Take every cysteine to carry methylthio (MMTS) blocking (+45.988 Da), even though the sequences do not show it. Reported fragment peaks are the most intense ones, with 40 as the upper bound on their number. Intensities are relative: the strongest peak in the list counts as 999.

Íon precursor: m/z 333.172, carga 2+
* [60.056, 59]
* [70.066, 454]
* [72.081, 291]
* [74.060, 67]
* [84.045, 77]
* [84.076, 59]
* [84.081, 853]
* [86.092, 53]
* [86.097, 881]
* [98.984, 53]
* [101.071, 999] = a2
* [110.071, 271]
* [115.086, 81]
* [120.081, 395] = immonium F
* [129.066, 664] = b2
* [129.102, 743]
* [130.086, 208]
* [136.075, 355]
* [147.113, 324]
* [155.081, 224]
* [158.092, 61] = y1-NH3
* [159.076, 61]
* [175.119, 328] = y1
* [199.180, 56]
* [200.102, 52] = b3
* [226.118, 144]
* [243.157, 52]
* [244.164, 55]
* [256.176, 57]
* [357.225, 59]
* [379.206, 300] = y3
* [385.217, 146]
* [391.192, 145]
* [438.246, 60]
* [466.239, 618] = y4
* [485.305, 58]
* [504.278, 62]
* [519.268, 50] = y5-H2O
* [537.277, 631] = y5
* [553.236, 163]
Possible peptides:
#1 GAASGFR (confidence 95%)
Calculated mass: 664.3293 Da
Cleavages seen: 4 of 6
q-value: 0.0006
Species: Saccharomyces cerevisiae
Observed mass: 664.329 Da

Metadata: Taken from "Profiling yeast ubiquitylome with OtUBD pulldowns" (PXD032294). In terms of species, the sample is from Saccharomyces cerevisiae. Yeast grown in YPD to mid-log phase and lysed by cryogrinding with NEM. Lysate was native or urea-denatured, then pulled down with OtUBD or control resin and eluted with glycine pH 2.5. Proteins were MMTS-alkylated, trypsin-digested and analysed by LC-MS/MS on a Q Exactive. Experimental condition: material: whole cell lysate, affinity pulldown eluate; medium: YPD; time: mid-exponential phase. enzyme=trypsin. Spectra were acquired on Q Exactive.